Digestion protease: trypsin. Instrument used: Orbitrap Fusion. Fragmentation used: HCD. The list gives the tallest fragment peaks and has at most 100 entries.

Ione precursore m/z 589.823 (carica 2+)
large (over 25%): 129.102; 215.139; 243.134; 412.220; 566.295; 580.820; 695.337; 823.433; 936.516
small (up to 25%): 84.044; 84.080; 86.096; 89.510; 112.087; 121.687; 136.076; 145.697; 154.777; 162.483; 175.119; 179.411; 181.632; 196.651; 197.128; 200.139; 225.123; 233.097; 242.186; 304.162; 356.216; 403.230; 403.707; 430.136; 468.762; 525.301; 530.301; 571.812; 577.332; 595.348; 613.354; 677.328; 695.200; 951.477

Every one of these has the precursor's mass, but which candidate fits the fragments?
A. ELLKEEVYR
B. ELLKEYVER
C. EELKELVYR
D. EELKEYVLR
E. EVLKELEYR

B, that is, ELLKEYVER. Matches among the b and y ions: 11 for A, 13 for B, 2 for C, 2 for D and 2 for E.

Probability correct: 0.99
Matched peaks:
* 695.337 = y5
* 580.820 = prec-H2O++
* 823.433 = y6
* 215.139 = a2
* 936.516 = y7
* 243.134 = b2
* 566.295 = y4
* 412.220 = y6++
* 468.762 = y7++
* 175.119 = y1
* 242.186 = internal LK
* 86.096 = immonium L/I
* 525.301 = y8++
* 403.230 = y3
* 225.123 = b2-H2O
* 595.348 = b5-H2O
* 136.076 = immonium Y
* 304.162 = y2
* 677.328 = y5-H2O
* 403.707 = y6-NH3++
* 356.216 = b3
* 613.354 = b5
* 84.080 = immonium K-NH3
* 112.087 = immonium R-NH3
* 84.044 = immonium E-H2O